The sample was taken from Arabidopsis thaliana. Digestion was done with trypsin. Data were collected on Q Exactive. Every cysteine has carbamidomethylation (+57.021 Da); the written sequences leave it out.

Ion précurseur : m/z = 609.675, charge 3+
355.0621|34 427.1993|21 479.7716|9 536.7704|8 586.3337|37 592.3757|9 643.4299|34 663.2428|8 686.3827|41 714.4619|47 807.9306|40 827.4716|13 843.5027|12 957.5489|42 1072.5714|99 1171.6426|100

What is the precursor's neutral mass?
By the relation M = (m/z − 1.00728) × 3, M is 1826.003 Da.

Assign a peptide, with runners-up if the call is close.
VLGWSIVDNEAGGLKIR
Confidence: near certain, 99%
Not ruled out: none close

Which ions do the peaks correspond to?
- y6, 643.43
- y7, 714.46
- y8, 843.50
- y9, 957.55
- y10, 1072.57
- y11, 1171.64
- y13^2, 686.38
- y15^2, 807.93